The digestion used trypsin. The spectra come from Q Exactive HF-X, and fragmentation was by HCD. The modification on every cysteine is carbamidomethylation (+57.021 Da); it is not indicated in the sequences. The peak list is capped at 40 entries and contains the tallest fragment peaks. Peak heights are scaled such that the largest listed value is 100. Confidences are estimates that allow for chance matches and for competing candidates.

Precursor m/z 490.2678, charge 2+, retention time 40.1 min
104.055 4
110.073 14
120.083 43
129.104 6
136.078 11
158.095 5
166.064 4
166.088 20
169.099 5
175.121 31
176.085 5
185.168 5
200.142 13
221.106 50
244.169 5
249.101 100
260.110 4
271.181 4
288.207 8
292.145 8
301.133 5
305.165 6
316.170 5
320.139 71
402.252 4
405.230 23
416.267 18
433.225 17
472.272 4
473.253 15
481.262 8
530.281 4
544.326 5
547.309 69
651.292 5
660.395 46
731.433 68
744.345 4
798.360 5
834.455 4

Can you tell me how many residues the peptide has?
8 residues long.

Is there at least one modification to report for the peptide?
Yes, the peptide is modified: cyclisation to pyroglutamate on the N-terminus.

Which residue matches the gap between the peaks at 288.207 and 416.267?
With a residue mass of 128.059, glutamine (Q) matches the gap of 128.060.

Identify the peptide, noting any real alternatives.
[Gln->pyro-Glu]-QHAIMQIR
Estimated probability: 0.99

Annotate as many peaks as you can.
[(104.06, "immonium M"), (110.07, "immonium H"), (158.10, "y1-NH3"), (175.12, "y1"), (221.11, "a2"), (249.10, "b2"), (260.11, "internal MQ"), (271.18, "y2-NH3"), (288.21, "y2"), (292.15, "a3"), (316.17, "internal AIM"), (320.14, "b3"), (405.23, "a4"), (416.27, "y3"), (433.23, "b4"), (481.26, "precursor-H2O^2+"), (530.28, "y4-NH3"), (547.31, "y4"), (660.40, "y5"), (731.43, "y6")]

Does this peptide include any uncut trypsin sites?
Zero missed sites.

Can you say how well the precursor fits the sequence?
The expected m/z is 490.2607, making the error +14.4 ppm.

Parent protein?
Asparagine--tRNA ligase (asnS, A0AAW8RH71, Carnobacterium divergens), residues 127 to 134; it is shared, with other genes numbering 1.